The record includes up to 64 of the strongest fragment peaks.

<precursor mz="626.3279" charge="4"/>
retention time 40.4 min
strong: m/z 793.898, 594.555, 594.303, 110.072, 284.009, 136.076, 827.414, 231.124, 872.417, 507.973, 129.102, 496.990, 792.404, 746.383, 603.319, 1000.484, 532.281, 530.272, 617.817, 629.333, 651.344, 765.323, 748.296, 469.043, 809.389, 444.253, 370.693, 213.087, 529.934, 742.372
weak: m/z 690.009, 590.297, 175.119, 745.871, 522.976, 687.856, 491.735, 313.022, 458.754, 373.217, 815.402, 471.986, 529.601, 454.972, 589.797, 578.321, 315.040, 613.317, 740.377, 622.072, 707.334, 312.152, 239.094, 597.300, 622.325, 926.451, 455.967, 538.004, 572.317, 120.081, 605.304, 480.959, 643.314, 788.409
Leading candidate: KHGITELHPDVVSYVSHATQQR
Estimated probability: 0.90
Competing matches: none found
PTMs: none
Precursor error: +2.0 ppm
Share of listed intensity explained: 44%
Source protein: Transcription initiation factor TFIID subunit 4 (TAF4, O00268)
Location: 888-909
Taxon: Homo sapiens
Order taken from the database: G3-H8, P9-D10, V11-V15, T19-Q21
Explained peaks:
- y14 2+, 793.898
- y21 4+ 13C, 594.555
- y21 4+, 594.303
- immonium H, 110.072
- immonium Y, 136.076
- y7, 827.414
- y20 3+, 746.383
- y5, 603.319
- y4, 532.281
- y7-H2O, 809.389
- y6 2+, 370.693
- y1, 175.119
- y12 2+, 687.856
- b8 2+, 458.754
- y14 3+, 529.601
- y6, 740.377
- precursor-NH3 4+, 622.072
- internal PDV, 312.152
- precursor-NH3 4+ 13C, 622.325

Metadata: The analysed material came from Homo sapiens. Digestion was done with trypsin. Precursors were fragmented using HCD.